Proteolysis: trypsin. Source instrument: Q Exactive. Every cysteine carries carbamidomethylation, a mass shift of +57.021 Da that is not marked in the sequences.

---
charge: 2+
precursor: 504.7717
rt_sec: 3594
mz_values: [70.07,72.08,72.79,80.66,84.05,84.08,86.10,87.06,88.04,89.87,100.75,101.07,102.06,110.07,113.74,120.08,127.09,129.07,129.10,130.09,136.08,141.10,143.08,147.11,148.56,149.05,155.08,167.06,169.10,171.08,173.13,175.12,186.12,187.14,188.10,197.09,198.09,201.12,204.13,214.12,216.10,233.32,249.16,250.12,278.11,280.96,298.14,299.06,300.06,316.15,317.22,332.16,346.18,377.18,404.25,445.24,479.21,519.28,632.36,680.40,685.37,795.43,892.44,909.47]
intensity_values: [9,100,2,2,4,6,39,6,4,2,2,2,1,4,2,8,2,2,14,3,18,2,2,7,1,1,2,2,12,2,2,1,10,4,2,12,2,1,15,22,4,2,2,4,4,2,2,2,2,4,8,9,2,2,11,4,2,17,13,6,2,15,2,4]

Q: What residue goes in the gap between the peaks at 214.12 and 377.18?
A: The spacing of 163.06 matches tyrosine (Y), whose residue mass is 163.06.

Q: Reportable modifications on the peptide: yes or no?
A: No, none.

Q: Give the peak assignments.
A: y1 +K 147.11, y2 +G 204.13, y3 +L 317.22, y4 +S 404.25, y5 +D 519.28, y6 +L 632.36, y7 +Y 795.43, y8 +N 909.47, b2 +VN 214.12, b3 +Y 377.18, y1-18 129.10, y1-17 130.09, y8-17 892.44, b2-17 197.09, a2 186.12, SL-28 internal 173.13, SL internal 201.12, NY-28 internal 250.12, NY internal 278.11, LDS-18 internal 298.14, LDS internal 316.15, YLDS internal 479.21, imm V 72.08, imm K-17 84.08, imm L/I 86.10, imm N 87.06, imm D 88.04, imm Y 136.08

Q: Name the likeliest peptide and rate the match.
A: VNYLDSLGK (prob. 0.99)

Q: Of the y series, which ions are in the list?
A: y1, y2, y3, y4, y5, y6, y7 and y8.